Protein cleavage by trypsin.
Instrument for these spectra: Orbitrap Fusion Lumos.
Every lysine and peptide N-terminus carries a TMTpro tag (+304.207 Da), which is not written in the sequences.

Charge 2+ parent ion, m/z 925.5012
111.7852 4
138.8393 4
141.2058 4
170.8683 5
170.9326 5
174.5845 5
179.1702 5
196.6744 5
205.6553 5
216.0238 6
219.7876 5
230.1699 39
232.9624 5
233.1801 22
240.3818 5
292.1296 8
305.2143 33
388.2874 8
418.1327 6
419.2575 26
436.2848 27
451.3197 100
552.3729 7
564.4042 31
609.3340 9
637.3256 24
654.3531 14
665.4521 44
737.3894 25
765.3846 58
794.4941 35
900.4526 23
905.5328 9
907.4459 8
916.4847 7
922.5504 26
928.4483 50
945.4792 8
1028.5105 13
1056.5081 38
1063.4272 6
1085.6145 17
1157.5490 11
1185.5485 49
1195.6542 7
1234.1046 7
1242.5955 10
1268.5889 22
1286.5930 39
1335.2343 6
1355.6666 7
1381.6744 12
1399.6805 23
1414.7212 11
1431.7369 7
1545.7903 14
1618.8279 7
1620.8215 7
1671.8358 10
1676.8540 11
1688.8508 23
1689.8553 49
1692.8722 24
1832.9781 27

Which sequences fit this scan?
{"NW[Dioxidation]QYQETIK": 0.90}

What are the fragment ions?
451.3197 [y1], 564.4042 [y2], 665.4521 [y3], 794.4941 [y4], 922.5504 [y5], 1085.6145 [y6], 1431.7369 [y8], 419.2575 [b1], 637.3256 [b2], 765.3846 [b3], 928.4483 [b4], 1056.5081 [b5], 1185.5485 [b6], 1286.5930 [b7], 1399.6805 [b8], 905.5328 [y5-NH3], 1195.6542 [y7-H2O], 1414.7212 [y8-NH3], 1268.5889 [b7-H2O], 1381.6744 [b8-H2O], 609.3340 [a2], 737.3894 [a3], 900.4526 [a4], 1028.5105 [a5], 1157.5490 [a6], 292.1296 [internal QY], 305.2143 [tag ion]